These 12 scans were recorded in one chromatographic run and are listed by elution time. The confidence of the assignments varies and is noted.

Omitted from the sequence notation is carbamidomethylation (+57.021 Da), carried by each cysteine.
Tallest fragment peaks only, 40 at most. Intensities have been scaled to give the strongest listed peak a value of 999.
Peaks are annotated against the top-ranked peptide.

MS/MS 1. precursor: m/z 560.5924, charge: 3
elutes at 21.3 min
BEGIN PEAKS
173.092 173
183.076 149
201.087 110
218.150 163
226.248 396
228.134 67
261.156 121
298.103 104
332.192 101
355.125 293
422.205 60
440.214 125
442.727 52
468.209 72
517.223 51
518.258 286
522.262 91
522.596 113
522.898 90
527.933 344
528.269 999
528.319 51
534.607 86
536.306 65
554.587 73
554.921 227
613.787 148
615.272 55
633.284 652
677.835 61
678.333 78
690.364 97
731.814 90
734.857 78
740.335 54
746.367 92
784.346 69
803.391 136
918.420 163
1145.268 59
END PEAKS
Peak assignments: y2 (218.150) | b2 (228.134) | y8^2+ (442.727) | y14^3+ (522.898) | prec-98^3+ (527.933) | prec-18^3+ (554.587) | prec-17^3+ (554.921) | y12-98^2+ (613.787) | y13-98^2+ (677.835) | y13-98^2+ isotope (678.333) | y6 (690.364) | b13^2+ (731.814) | y14-98^2+ (734.857)
Call: INKS(ph)GSEGHTLEEAK, probability 0.55; alternatively INKSGS(ph)EGHTLEEAK, probability 0.35

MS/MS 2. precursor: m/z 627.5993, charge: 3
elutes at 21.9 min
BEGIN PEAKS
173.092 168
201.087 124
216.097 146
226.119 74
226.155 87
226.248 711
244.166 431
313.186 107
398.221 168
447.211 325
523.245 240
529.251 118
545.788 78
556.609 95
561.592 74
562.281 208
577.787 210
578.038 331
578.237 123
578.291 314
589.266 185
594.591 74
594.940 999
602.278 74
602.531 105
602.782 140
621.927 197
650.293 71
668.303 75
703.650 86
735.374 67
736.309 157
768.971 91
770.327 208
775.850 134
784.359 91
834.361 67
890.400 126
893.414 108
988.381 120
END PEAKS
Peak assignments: b2 (216.097) | PQ internal (226.119) | y2-18 (226.155) | y2 (244.166) | y3-98 (313.186) | y7-98^2+ (398.221) | y7^2+ (447.211) | prec-98^3+ (594.940) | prec-17^3+ (621.927) | y5-18 (650.293) | y5 (668.303) | b13-98^2+ (770.327) | y13-98^2+ (784.359) | b8-98 (890.400) | y7 (893.414) | b8 (988.381)
Call: TNS(ph)FKSENPQEKS(ph)PK, probability 0.50; alternatively TNSFKS(ph)ENPQEKS(ph)PK, probability 0.40

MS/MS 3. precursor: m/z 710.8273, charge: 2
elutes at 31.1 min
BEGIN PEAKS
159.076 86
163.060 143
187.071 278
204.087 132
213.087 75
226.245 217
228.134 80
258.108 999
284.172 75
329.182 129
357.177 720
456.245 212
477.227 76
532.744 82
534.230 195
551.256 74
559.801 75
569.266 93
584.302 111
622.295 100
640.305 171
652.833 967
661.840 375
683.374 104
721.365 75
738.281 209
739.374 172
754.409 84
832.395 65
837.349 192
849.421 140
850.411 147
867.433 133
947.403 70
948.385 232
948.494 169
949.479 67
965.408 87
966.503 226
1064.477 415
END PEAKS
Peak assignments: a2 (159.076) | b2 (187.071) | VQ internal (228.134) | b3 (258.108) | y2 (284.172) | a4 (329.182) | b4 (357.177) | b5 (456.245) | y9^2+ (532.744) | y5-98 (569.266) | b6 (584.302) | y6-98 (640.305) | prec-98^2+ (661.840) | b7 (683.374) | y6 (738.281) | y7-98 (739.374) | b8 (754.409) | y7 (837.349) | y8-98 (867.433) | y8-18 (947.403) | y8-17 (948.385) | y8 (965.408) | y9-98 (966.503) | y9 (1064.477)
Call: DAAVVQVASS(ph)EHK, probability 0.75; alternatively DAAVVQVAS(ph)SEHK, probability 0.25

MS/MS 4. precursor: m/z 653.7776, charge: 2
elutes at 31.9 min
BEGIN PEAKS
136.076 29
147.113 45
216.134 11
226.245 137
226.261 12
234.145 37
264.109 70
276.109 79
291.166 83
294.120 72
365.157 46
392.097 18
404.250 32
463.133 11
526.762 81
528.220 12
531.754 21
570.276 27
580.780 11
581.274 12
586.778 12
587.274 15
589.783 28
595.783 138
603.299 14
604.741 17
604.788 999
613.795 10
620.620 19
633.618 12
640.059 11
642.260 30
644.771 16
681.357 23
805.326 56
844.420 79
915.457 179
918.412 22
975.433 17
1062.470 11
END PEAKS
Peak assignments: imm. Y (136.076) | y1 (147.113) | y2-18 (216.134) | y2 (234.145) | y3 (291.166) | b3-98 (294.120) | b4-98 (365.157) | b3 (392.097) | y4 (404.250) | b4 (463.133) | y9^2+ (526.762) | b5-98 (528.220) | y10^2+ (570.276) | prec-98^2+ (604.788) | b6-98 (642.260) | prec-18^2+ (644.771) | y6 (681.357) | b7-98 (805.326) | y7 (844.420) | y8 (915.457) | b8-98 (918.412) | b9-98 (975.433) | b10-98 (1062.470)
Call: S(ph)SHAYNYLGSK, probability 0.90; alternatively SS(ph)HAYNYLGSK, probability 0.10
Order taken from the database: N6-Y7

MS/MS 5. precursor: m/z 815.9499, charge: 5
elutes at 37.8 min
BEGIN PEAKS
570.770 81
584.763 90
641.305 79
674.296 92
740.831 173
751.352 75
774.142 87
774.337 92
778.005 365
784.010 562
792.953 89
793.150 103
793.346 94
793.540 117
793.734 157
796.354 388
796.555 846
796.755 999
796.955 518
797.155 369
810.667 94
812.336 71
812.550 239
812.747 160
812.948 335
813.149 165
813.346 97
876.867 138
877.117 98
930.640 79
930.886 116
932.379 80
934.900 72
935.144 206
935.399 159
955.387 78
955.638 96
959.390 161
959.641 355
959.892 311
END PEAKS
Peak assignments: b11^2+ (584.763) | b12^2+ (641.305) | y12^2+ (740.831) | prec-98^5+ (796.354) | prec-98^5+ isotope (796.555) | prec-98^5+ 2nd isotope (796.755) | prec-98^5+ 3rd isotope (796.955) | prec-18^5+ (812.336) | prec-17^5+ (812.550) | prec-17^5+ isotope (812.747) | prec-17^5+ 2nd isotope (812.948) | prec-17^5+ 3rd isotope (813.149) | y24^3+ (932.379)
Call: LKDTDNGAESHLATENHSQEGHGS(ph)PEDIDNDREYSK, probability 0.30; alternatively LKDTDNGAESHLATENHS(ph)QEGHGSPEDIDNDREYSK, probability 0.10; alternatively LKDTDNGAESHLATENHSQEGHGSPEDIDNDREYS(ph)K, probability 0.05

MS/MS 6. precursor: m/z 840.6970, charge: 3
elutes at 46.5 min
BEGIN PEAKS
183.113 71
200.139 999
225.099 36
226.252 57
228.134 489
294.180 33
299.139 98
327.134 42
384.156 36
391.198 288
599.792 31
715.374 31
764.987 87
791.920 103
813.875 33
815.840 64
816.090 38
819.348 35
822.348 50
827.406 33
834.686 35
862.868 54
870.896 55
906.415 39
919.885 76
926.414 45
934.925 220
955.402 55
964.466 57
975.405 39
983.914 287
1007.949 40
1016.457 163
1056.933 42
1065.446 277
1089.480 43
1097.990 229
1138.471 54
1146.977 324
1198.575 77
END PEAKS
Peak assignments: a2 (200.139) | b2 (228.134) | y2 (294.180) | YY-28 internal (299.139) | YY internal (327.134) | YYG internal (384.156) | b3 (391.198) | y9^2+ (599.792) | y19^3+ (764.987) | y14-98^2+ (813.875) | y13^2+ (819.348) | y6 (827.406) | prec-18^3+ (834.686) | y14^2+ (862.868) | y15-98^2+ (870.896) | y16-98^2+ (906.415) | y15^2+ (919.885) | y17-98^2+ (934.925) | y16^2+ (955.402) | y7 (964.466) | y17-17^2+ (975.405) | y17^2+ (983.914) | y18-98^2+ (1016.457) | y18-17^2+ (1056.933) | y18^2+ (1065.446) | y19-98^2+ (1097.990) | b11-17 (1138.471) | y19^2+ (1146.977) | y9 (1198.575)
Call: NIYYGANSSNAS(ph)PHHQYNQFK, probability 0.80; alternatively NIYYGANSS(ph)NASPHHQYNQFK, probability 0.15

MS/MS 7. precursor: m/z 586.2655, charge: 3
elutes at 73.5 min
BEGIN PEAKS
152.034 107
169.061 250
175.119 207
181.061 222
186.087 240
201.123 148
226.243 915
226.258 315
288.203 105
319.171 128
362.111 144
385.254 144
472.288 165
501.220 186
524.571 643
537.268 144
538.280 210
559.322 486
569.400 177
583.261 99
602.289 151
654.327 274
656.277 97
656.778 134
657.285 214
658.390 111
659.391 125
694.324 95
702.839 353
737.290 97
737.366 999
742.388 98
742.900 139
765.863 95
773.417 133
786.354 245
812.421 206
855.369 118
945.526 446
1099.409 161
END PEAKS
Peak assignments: y1 (175.119) | y2 (288.203) | y3 (385.254) | y4 (472.288) | b9-98^2+ (501.220) | y5 (559.322) | y6 (658.390) | y7 (773.417) | b9 (1099.409)
Call: S(ph)PDRVDSFDVSSPIR, probability 0.80; alternatively SPDRVDS(ph)FDVSSPIR, probability 0.10

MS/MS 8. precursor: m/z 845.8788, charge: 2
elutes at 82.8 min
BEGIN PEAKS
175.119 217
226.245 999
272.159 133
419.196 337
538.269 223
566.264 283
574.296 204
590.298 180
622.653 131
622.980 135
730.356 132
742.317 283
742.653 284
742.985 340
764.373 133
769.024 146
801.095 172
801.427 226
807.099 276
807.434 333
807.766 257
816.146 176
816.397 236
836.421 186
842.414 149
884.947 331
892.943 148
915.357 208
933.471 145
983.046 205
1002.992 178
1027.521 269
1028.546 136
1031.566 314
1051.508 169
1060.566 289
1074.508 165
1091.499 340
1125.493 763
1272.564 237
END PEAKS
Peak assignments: y1 (175.119) | b3 (272.159) | b4 (419.196) | a5 (538.269) | b5 (566.264) | y5 (574.296) | y8 (915.357) | y10-98 (1027.521) | y10 (1125.493) | y11 (1272.564)
Call: TGIM(ox)FPISSS(ph)PNSTR, probability 0.80; alternatively TGIM(ox)FPISS(ph)SPNSTR, probability 0.15

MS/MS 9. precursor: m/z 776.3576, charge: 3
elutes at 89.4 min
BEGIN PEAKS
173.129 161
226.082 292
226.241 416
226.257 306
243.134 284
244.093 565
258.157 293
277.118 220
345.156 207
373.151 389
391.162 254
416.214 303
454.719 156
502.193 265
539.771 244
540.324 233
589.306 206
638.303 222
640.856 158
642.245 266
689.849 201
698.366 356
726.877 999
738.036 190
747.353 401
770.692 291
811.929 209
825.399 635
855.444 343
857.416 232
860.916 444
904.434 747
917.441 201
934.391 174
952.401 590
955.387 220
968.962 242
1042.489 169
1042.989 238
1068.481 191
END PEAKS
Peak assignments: b2-18 (226.082) | b2 (244.093) | y2-98 (258.157) | FE internal (277.118) | b3-18 (373.151) | b3 (391.162) | TNIS internal (416.214) | b4-18 (502.193) | y5-98 (540.324) | y5 (638.303) | y13-98^2+ (698.366) | y14-98^2+ (726.877) | y13^2+ (747.353) | y16-98^2+ (811.929) | y15^2+ (825.399) | y17-98^2+ (855.444) | y8-98 (857.416) | y16^2+ (860.916) | y17^2+ (904.434) | y8 (955.387) | y18^2+ (968.962) | y19^2+ (1042.489) | y19^2+ isotope (1042.989) | y9 (1068.481)
Call: ENFESAVGPLTNISDDGPKT(ph)R, probability 0.99
Order taken from the database: E1-N2, V7-G8, P9-N12, S14-D16, G17-R21

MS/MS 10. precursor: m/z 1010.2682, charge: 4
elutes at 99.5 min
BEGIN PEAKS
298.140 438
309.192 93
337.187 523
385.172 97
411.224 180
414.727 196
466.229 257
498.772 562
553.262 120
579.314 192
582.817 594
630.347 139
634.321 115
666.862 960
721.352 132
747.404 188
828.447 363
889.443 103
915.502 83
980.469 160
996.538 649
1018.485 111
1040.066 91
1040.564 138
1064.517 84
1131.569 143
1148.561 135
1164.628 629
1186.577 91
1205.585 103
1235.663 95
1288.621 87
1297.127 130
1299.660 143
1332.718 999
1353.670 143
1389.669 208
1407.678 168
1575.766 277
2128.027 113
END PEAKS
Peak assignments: PAE internal (298.140) | PAPA internal (337.187) | ESPA internal (385.172) | PAEI internal (411.224) | y8^2+ (414.727) | PAPAE internal (466.229) | y10^2+ (498.772) | PAPADT internal (553.262) | PAPAEI internal (579.314) | y12^2+ (582.817) | y6 (630.347) | y14^2+ (666.862) | y8 (828.447) | b19^2+ (980.469) | y10 (996.538) | y22^2+ (1040.066) | y22^2+ isotope (1040.564) | b21^2+ (1064.517) | b23^2+ (1148.561) | y12 (1164.628) | b11 (1205.585) | y13 (1235.663) | b12-18 (1288.621) | b26^2+ (1297.127) | y14 (1332.718) | b27^2+ (1353.670) | b13-18 (1389.669) | b13 (1407.678) | b15 (1575.766) | b21 (2128.027)
Call: IALES(ph)ESPAKVTTPAPADTPAPAPAEIPAPAPAPTPADVTK, probability 0.90
Order taken from the database: I1-V11, P14-A15, P16-T19, P20-A21, P22-A23, P24-E26, P30-A31, P32-A33, P34-T35, P36-K41

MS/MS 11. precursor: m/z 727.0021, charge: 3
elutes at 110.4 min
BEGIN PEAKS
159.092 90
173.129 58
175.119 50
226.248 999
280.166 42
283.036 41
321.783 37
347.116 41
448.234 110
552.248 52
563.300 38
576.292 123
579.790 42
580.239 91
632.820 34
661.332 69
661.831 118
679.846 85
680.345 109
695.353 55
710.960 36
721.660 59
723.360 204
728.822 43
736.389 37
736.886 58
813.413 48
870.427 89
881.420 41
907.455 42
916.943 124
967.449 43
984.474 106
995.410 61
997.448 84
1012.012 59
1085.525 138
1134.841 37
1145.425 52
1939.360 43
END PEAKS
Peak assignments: y1 (175.119) | y3 (448.234) | y4 (576.292) | b5 (580.239) | y5 (723.360) | y6 (870.427) | y7-17 (967.449) | y7 (984.474) | b9 (995.410) | y8 (1085.525)
Call: TTS(ph)PIAQTDVTNFFQCLR, probability 0.70; alternatively T(ph)TSPIAQTDVTNFFQCLR, probability 0.15; alternatively TT(ph)SPIAQTDVTNFFQCLR, probability 0.15

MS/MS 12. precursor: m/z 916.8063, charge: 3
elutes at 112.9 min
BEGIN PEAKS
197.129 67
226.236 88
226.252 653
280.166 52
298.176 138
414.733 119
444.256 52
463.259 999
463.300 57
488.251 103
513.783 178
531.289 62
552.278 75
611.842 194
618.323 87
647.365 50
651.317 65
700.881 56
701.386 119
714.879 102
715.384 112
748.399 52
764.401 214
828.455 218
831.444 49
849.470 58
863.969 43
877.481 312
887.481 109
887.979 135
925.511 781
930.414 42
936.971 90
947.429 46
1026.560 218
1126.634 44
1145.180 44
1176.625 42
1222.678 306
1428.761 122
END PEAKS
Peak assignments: PV internal (197.129) | PVT-18 internal (280.166) | PVT internal (298.176) | y8^2+ (414.733) | y4 (444.256) | y9^2+ (463.259) | b4 (488.251) | y10^2+ (513.783) | y5 (531.289) | y12^2+ (611.842) | y6 (618.323) | y13^2+ (647.365) | PNYLY internal (651.317) | b6 (764.401) | y8 (828.455) | b7 (877.481) | y19-98^2+ (887.481) | y19-98^2+ isotope (887.979) | y9 (925.511) | y10 (1026.560) | y12 (1222.678) | b14-98 (1428.761)
Call: LPNYLYIPGGS(ph)ISAPVTPPLSSPTAR, probability 0.50; alternatively LPNYLYIPGGSIS(ph)APVTPPLSSPTAR, probability 0.40

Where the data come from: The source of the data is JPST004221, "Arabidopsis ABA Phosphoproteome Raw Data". Origin (species): Arabidopsis thaliana. Conditions of this sample: strain: Col-0; genotype: wild type; material: shoot; treatment: abscisic acid (ABA); dose: 50 µM; time: 90 min; extract: phosphopeptide enrichment (HAMMOC). Peptides were generated by digestion with trypsin. Spectra were recorded on Q Exactive using HCD fragmentation.